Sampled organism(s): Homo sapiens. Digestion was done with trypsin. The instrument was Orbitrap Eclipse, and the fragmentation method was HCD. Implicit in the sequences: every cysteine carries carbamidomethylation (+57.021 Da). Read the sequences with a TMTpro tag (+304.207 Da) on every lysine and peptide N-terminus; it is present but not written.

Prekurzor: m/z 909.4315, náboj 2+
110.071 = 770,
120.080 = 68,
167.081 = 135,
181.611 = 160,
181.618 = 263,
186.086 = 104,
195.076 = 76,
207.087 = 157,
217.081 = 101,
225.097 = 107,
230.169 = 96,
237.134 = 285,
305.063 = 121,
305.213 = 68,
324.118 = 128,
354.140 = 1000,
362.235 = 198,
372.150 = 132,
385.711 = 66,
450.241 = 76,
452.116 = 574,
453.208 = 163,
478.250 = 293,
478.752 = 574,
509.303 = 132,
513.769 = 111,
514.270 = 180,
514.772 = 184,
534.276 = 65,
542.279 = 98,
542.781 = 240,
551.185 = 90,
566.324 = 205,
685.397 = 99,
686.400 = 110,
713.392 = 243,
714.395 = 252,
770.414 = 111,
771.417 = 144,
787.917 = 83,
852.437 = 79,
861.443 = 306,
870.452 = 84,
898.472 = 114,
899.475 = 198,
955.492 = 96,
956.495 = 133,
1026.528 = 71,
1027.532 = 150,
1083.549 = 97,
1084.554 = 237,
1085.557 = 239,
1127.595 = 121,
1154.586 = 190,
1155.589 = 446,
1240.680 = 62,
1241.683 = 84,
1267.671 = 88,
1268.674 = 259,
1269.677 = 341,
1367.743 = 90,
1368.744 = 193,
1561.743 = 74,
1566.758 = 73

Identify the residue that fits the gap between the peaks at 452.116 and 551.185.
A residue mass of 99.068, that of valine (V), matches the observed gap of 99.069.

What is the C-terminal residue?
Glutamate [E].

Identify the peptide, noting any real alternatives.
{"GFGFGQGAGALVHS[Phospho]E": "99%"}

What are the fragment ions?
354.140: y3-H3PO4, 110.071: H immonium, 452.116: y3, 713.392: b4, 566.324: b3, 362.235: b1, 1154.586: b10, 453.208: y4-H3PO4, 509.303: b2, 898.472: b6, 770.414: b5, 186.086: int. GAG, 217.081: y2-H3PO4, 685.397: a4, 1083.549: b9, 955.492: b7, 551.185: y4, 1267.671: b11, 1026.528: b8, 120.080: F immonium, 305.213: intact tag